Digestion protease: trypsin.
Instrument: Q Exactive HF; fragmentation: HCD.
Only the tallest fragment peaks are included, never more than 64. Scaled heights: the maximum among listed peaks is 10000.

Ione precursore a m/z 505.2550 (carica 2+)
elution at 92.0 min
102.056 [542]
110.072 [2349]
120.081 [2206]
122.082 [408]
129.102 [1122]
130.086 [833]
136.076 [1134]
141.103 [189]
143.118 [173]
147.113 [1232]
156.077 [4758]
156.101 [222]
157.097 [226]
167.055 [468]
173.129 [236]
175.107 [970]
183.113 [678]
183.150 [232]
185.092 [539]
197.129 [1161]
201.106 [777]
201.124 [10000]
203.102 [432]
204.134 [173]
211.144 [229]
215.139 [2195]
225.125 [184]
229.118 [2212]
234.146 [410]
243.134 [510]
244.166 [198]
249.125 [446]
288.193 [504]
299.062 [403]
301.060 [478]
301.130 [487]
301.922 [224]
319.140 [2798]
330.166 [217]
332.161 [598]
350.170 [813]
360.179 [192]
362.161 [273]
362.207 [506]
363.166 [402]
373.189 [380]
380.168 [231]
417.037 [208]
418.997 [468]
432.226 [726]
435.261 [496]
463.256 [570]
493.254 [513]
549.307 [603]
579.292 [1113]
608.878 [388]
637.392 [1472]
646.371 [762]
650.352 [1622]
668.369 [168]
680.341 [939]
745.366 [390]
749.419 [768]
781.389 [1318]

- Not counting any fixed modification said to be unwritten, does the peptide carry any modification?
  No modification to report.

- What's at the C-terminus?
  H = histidine.

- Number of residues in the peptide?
  8 residues in total.

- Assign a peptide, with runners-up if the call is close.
  DLTTFLYH - very strong

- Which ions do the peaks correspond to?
  H immonium at 110.072, F immonium at 120.081, Y immonium at 136.076, y1 at 156.077, int. TT-28 at 175.107, int. TT-18 at 185.092, int. LT-18 at 197.129, a2 at 201.124, int. TT at 203.102, int. LT at 215.139, b2 at 229.118, int. TF at 249.125, y2-18 at 301.130, y2 at 319.140, b3 at 330.166, int. TTF-18 at 332.161, int. TTF at 350.170, int. TFL at 362.207, y3 at 432.226, int. LTTF at 463.256, y4 at 579.292, y5 at 680.341, y6 at 781.389

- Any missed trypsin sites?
  It has none.

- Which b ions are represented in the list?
  b2 and b3.